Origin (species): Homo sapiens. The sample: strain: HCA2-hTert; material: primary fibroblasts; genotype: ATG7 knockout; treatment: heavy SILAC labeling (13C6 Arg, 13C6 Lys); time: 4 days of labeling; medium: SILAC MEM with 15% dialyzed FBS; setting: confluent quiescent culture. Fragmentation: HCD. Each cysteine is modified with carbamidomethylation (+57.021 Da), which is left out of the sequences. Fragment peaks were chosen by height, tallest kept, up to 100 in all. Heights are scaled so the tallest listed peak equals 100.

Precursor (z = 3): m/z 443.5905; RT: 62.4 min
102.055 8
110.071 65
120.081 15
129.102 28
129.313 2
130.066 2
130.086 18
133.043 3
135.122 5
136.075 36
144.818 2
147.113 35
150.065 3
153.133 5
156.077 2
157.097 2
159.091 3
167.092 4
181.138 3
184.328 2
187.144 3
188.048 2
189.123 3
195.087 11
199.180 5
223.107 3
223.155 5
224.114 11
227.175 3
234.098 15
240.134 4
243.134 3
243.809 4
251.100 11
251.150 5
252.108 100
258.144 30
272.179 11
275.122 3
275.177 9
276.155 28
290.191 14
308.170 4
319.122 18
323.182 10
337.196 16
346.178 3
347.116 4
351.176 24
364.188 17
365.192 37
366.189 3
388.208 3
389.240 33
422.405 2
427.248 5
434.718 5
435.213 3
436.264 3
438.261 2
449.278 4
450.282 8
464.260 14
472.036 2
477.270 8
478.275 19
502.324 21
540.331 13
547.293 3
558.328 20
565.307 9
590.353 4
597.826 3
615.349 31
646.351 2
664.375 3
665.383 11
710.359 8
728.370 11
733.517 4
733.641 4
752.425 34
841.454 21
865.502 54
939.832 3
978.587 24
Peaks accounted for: 147.113 [y1], 276.155 [y2], 389.240 [y3], 502.324 [y4], 665.383 [y5], 752.425 [y6], 865.502 [y7], 978.587 [y8], 558.328 [y9++], 615.349 [y11++], 157.097 [b2], 351.176 [b4], 464.260 [b5], 664.375 [b7], 130.086 [y1-NH3], 258.144 [y2-H2O], 130.066 [y2-NH3++], 129.102 [a2], 323.182 [a4], 436.264 [a5], 167.092 [internal GH-CO], 195.087 [internal GH], 199.180 [internal IL-CO], 223.107 [internal SY-CO], 223.155 [internal HI-CO], 227.175 [internal IL], 243.134 [internal LE], 251.100 [internal SY], 251.150 [internal HI], 252.108 [internal GGH], 308.170 [internal GHI], 346.178 [internal LSY-H2O], 364.188 [internal LSY], 365.192 [internal GGHI], 477.270 [internal ILSY], 102.055 [immonium E], 110.071 [immonium H], 136.075 [immonium Y]
Likeliest peptide: VGGHILSYLLEK, 0.98
Modified residues: none | Chemical formula: C62H101N15O17 | Share of listed intensity explained: 71% | Backbone bonds with an ion: 11 of 11